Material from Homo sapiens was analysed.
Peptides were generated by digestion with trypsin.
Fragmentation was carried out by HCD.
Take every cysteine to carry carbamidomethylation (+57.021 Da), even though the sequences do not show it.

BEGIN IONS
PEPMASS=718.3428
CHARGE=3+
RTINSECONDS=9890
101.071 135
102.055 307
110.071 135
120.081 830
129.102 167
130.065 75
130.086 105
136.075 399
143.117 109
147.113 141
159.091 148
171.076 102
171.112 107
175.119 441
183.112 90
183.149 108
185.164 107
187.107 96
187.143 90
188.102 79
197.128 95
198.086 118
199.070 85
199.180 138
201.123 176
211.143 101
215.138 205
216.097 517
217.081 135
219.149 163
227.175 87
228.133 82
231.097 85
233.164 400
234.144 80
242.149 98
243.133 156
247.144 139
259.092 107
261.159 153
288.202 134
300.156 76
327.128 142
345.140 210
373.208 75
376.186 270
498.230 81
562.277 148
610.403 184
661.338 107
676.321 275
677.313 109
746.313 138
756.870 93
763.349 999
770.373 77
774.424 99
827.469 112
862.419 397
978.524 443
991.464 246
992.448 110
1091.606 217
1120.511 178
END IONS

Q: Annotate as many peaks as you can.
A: 175.12 [y1], 288.20 [y2], 562.28 [y4], 676.32 [y5], 763.35 [y6], 862.42 [y7], 991.46 [y8], 1120.51 [y9], 261.16 [b2], 376.19 [b3], 233.16 [a2], 300.16 [VAE internal], 345.14 [AEGS internal], 102.06 [imm E], 120.08 [imm F]

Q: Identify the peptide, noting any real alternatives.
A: LFDVAEGSTLEEVSNNCIR, firm

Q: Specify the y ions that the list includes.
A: y1, y2, y4, y5, y6, y7, y8 and y9.